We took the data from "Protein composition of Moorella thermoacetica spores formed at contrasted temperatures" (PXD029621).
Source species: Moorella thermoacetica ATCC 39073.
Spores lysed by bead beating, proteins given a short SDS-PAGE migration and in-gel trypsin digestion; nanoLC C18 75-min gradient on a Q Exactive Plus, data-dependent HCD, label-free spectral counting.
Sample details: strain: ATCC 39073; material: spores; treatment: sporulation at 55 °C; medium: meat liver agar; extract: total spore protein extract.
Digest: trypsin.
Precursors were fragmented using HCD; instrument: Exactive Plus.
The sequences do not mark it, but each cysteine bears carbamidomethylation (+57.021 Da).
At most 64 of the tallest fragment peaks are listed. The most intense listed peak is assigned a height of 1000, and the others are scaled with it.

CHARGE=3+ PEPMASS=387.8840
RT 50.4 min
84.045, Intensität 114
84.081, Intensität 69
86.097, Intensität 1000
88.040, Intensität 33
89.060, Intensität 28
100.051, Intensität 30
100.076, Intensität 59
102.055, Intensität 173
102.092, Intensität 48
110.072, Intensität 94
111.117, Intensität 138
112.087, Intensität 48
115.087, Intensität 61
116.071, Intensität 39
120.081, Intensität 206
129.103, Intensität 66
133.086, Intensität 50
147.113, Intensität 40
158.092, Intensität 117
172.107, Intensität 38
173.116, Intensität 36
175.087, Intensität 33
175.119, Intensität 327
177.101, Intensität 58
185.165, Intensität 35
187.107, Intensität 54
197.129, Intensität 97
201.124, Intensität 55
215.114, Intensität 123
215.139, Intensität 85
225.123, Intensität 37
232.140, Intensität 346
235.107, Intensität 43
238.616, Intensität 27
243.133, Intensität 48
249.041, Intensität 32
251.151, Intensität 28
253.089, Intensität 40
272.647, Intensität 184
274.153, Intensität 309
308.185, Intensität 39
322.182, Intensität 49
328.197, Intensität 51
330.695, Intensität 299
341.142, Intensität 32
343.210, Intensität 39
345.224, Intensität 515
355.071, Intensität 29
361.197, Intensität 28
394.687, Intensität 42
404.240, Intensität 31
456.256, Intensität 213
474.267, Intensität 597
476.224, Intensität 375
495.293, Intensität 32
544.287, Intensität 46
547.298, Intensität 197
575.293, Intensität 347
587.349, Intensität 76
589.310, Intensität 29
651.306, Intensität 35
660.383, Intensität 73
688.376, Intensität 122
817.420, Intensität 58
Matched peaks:
175.119  y1
232.140  y2
345.224  y3
173.116  y3²⁺
474.267  y4
587.349  y5
361.197  b3
476.224  b4
238.616  b4²⁺
575.293  b5
688.376  b6
817.420  b7
158.092  y1-NH3
215.114  y2-NH3
328.197  y3-NH3
456.256  y4-H2O
177.101  a2
547.298  a5
660.383  a6
215.139  LE-CO internal
225.123  LE-H2O internal
243.133  LE internal
84.045  imm. E-H2O
86.097  imm. L/I
88.040  imm. D
102.055  imm. E
112.087  imm. R-NH3
120.081  imm. F
Candidate sequences: {"GFRDVLELGR": "99%"}
Formula: C51H84N16O15 | Theoretical neutral mass: 1160.6302 Da | Matched intensity: 70% | Bonds covered: 7 of 9 | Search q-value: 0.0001 | Residues whose order the peaks leave open: G1-R3